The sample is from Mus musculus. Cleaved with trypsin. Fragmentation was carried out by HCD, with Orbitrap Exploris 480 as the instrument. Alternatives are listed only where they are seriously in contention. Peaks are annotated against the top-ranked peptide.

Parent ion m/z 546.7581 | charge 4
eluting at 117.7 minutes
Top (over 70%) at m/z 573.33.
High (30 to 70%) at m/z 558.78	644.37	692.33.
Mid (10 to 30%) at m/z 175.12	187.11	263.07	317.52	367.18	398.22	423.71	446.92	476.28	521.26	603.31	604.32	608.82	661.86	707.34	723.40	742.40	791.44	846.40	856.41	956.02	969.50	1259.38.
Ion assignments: 175.12 = y1 +R | 604.32 = y4 +WKD | 856.41 = y6 +DH | 969.50 = y7 +L | 558.78 = y8++ +F | 846.40 = y13++ | 707.34 = b6
Putative IDs:
1) YDVDTLDM[Oxidation]VFLDHWKDR 90%
Modified residues: oxidation on M8
Molecular formula: C98H142N24O31S
Monoisotopic mass: 2182.9994 Da
Precursor mass error: +1.8 ppm
Cleavages seen: 7 of 16
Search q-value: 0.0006
Organism: Mus musculus
Precursor neutral mass: 2183.003 Da
Stretches of unproven order: Y1-D4, T5-L6, D7-V9, D12-H13, W14-D16